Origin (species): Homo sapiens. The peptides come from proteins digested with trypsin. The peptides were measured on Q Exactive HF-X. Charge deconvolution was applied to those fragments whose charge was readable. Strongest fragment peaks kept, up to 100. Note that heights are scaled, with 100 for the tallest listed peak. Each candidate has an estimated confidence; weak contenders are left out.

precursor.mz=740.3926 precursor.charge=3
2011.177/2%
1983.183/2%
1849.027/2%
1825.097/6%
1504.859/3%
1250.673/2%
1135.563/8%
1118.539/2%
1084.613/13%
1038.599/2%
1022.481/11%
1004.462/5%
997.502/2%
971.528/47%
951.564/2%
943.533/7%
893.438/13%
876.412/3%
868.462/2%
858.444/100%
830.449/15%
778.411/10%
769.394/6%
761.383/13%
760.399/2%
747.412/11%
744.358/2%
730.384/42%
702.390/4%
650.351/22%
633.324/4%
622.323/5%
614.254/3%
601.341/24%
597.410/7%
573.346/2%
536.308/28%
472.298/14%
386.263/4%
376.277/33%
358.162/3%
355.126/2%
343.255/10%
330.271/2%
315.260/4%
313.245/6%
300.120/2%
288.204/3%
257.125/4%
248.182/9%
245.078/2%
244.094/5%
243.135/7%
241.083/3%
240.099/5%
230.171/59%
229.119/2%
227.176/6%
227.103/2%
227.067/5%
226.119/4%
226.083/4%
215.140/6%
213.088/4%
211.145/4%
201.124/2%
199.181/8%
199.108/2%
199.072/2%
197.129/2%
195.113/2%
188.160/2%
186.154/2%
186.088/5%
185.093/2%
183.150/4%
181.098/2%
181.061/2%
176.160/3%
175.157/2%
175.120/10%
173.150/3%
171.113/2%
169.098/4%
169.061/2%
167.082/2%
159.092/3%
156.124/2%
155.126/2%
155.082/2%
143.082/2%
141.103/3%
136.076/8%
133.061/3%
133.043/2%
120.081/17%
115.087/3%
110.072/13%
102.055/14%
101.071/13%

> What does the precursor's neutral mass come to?
The m/z less the proton mass (1.00728), all multiplied by 3, is 2218.156 Da.

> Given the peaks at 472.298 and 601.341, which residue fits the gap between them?
That is a gap of 129.043, so it matches glutamate (E) (residue mass 129.043).

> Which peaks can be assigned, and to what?
y(1) +K(tmt) 376.277, y(2) +C(cam) 536.308, y(3) +N 650.351, y(4) +Q 778.411, y(5) +D 893.438, y(6) +E 1022.481, y(7) +L 1135.563, b(1) +(tmt)-L 343.255, b(2) +E 472.298, b(3) +E 601.341, b(4) +E 730.384, b(5) +Q 858.444, b(6) +I 971.528, b(7) +I 1084.613, y(3)-NH3 633.324, y(4)-H2O 760.399, y(4)-NH3 761.383, y(5)-NH3 876.412, y(6)-H2O 1004.462, y(7)-NH3 1118.539, a(1) 315.260, a(3) 573.346, a(4) 702.390, a(5) 830.449, a(6) 943.533, int. II-CO 199.181, int. LE-CO 215.140, int. ED-H2O 227.067, int. II 227.176, int. LE 243.135, int. DQ 244.094, int. ED 245.078, int. LED 358.162, immonium Q 101.071, immonium E 102.055, immonium C(cam) 133.043, intact tag 230.171

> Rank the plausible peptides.
(tmt)-LEEEQIILEDQNC(cam)K(tmt) - confident, 99%

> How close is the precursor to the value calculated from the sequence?
From the calculated m/z, 740.3925, an error of +0.1 ppm follows.

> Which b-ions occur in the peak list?
b1, b2, b3, b4, b5, b6 and b7.